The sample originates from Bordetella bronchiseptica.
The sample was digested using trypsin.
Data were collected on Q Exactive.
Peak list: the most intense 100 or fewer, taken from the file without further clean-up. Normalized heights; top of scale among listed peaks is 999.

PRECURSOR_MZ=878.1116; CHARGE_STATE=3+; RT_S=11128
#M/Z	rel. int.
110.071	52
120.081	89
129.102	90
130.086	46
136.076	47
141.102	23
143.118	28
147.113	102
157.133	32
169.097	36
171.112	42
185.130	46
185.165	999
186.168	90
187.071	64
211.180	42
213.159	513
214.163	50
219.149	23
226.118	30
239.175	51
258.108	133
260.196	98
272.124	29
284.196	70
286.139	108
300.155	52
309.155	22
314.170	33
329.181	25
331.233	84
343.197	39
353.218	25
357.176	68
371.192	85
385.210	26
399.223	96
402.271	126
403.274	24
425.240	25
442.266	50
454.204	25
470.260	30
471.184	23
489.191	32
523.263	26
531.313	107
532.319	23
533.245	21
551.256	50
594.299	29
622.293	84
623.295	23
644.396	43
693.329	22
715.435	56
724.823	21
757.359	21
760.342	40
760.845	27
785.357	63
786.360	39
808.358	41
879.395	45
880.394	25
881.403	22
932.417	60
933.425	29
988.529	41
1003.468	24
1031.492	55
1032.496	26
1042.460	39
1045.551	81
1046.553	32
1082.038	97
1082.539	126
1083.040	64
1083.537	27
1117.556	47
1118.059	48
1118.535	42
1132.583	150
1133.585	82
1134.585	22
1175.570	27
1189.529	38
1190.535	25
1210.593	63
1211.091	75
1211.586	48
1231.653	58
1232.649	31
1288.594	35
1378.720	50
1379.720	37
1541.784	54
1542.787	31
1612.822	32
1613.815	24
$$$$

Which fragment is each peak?
110.071 imm(H), 120.081 imm(F), 129.102 y1-H2O, 130.086 y1-NH3, 136.076 imm(Y), 141.102 int(AP-CO), 143.118 int(VA-CO), 147.113 y1, 157.133 int(AI-CO), 169.097 int(AP), 171.112 int(VA), 185.130 int(AI), 185.165 a2, 186.168 a2 M+1, 187.071 int(AD), 213.159 b2, 214.163 b2 M+1, 226.118 int(PAG), 258.108 int(ADA), 260.196 y2, 272.124 int(EAA), 284.196 b3, 286.139 int(VAD), 314.170 int(EAI), 331.233 y3, 357.176 int(VADA), 385.210 int(AIEA), 399.223 b4, 402.271 y4, 403.274 y4 M+1, 442.266 a5, 470.260 b5, 531.313 y5, 532.319 y5 M+1, 551.256 int(PAGTSH), 644.396 y6, 715.435 y7, 988.529 y10, 1045.551 y11, 1046.553 y11 M+1, 1082.038 y22^2, 1082.539 y22^2 M+1, 1083.040 y22^2 M+2, 1083.537 y22^2 M+3, 1117.556 y23^2, 1118.059 y23^2 M+1, 1132.583 y12, 1133.585 y12 M+1, 1134.585 y12 M+2, 1210.593 y25^2, 1211.091 y25^2 M+1, 1211.586 y25^2 M+2, 1231.653 y13, 1232.649 y13 M+1, 1378.720 y14, 1379.720 y14 M+1, 1541.784 y15, 1542.787 y15 M+1, 1612.822 y16, 1613.815 y16 M+1

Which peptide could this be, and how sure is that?
LVADAPAGTSHAYFVSGGSEAIEAALK (prob. 99%)

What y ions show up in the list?
y1, y2, y3, y4, y5, y6, y7, y10, y11, y12, y13, y14, y15, y16, y22, y23 and y25.

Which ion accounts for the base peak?
m/z 185.165 = a2; the first 2 residues (LV), charge 1+, minus CO.